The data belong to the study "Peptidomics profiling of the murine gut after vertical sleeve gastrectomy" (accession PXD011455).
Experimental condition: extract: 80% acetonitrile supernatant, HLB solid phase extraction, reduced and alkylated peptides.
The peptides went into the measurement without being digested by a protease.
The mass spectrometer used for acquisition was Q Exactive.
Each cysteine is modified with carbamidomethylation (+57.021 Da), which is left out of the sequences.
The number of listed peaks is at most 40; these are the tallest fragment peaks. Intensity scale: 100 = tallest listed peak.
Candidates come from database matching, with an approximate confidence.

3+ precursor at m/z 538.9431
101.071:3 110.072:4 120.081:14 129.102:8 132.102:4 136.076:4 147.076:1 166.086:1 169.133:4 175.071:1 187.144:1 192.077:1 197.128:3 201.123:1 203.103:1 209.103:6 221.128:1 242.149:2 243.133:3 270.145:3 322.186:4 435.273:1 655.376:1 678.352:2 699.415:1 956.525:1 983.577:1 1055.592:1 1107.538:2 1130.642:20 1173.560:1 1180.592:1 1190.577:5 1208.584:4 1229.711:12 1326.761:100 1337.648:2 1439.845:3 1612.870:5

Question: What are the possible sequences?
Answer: AHLINEKDGETFQL 99%

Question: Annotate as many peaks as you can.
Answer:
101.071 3 immonium Q
110.072 4 immonium H
120.081 14 immonium F
129.102 8 ?
132.102 4 y1
136.076 4 ?
147.076 1 ?
166.086 1 ?
169.133 4 ?
175.071 1 ?
187.144 1 ?
192.077 1 ?
197.128 3 ?
201.123 1 ?
203.103 1 ?
209.103 6 b2
221.128 1 ?
242.149 2 y2-H2O
243.133 3 y2-NH3
270.145 3 ?
322.186 4 b3
435.273 1 b4
655.376 1 ?
678.352 2 b6
699.415 1 ?
956.525 1 ?
983.577 1 ?
1055.592 1 ?
1107.538 2 b10
1130.642 20 ?
1173.560 1 ?
1180.592 1 a11
1190.577 5 b11-H2O
1208.584 4 b11
1229.711 12 ?
1326.761 100 ?
1337.648 2 b12-H2O
1439.845 3 ?
1612.870 5 ?